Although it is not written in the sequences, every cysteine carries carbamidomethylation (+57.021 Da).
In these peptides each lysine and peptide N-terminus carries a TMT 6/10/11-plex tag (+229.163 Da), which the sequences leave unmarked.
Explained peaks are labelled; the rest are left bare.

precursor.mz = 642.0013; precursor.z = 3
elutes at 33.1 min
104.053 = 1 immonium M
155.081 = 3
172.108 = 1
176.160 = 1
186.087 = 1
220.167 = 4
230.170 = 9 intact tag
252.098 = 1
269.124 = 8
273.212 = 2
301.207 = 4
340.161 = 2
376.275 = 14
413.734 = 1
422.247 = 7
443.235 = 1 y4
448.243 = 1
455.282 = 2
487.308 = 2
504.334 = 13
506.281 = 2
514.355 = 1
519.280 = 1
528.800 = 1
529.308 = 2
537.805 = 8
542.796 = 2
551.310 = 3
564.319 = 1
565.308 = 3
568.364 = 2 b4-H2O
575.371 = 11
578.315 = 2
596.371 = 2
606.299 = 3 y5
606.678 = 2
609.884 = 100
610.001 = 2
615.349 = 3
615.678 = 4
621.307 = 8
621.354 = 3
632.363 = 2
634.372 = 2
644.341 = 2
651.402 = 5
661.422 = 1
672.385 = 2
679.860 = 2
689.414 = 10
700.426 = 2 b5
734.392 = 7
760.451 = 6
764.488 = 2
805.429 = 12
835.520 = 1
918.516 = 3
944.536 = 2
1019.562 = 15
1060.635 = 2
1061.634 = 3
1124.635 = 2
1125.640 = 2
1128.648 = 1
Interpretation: VLSGNMTADTVYGNPR (prob. 60%)
Neutral mass: 1922.982 Da

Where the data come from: The sample derives from Oceanidesulfovibrio marinus. Recorded for this sample: run type: fraction series; strain: CS1; material: cells. The proteins had been digested by trypsin. How were the spectra acquired? On Q Exactive Plus, using HCD.